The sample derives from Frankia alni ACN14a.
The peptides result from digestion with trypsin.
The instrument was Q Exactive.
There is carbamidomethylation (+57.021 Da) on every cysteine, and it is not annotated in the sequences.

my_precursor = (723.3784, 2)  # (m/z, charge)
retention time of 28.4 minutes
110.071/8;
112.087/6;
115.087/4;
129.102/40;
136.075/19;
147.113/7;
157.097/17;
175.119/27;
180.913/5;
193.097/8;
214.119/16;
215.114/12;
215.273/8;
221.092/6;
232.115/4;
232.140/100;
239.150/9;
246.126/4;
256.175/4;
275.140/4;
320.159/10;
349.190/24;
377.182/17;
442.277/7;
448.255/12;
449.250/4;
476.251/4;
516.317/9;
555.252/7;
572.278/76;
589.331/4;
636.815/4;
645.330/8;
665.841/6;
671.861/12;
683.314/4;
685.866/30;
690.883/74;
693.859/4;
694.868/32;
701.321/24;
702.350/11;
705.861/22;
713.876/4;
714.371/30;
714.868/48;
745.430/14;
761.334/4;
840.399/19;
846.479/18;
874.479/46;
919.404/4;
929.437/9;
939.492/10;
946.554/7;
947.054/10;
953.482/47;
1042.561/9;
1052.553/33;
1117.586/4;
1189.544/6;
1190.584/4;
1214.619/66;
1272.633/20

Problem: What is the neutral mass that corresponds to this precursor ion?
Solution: Multiplying (m/z − 1.00728) by 2 gives a neutral mass of 1444.742 Da.

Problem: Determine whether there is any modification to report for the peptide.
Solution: None.

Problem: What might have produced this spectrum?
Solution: GVGYVLREPAGDRG
ID confidence: 0.99
Other candidates: none in contention

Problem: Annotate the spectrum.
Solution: 232.14 = y2, 572.28 = y6, 701.32 = y7, 645.33 = y12^2, 694.87 = y13^2, 157.10 = b2, 214.12 = b3, 377.18 = b4, 476.25 = b5, 589.33 = b6, 745.43 = b7, 874.48 = b8, 1042.56 = b10, 1214.62 = b12, 685.87 = b13^2, 215.11 = y2-NH3, 555.25 = y6-NH3, 683.31 = y7-H2O, 840.40 = y8-NH3, 953.48 = y9-NH3, 1052.55 = y10-NH3, 1272.63 = y12-NH3, 636.82 = y12-NH3^2, 129.10 = a2, 448.26 = a5, 846.48 = a8, 714.37 = p-H2O^2, 714.87 = p-NH3^2, 193.10 = internal GY-CO, 221.09 = internal GY, 320.16 = internal VGY, 112.09 = Imm-R-NH3, 136.08 = Imm-Y

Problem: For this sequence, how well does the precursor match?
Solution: The m/z calculates to 723.3784, so the error is 0.0 ppm.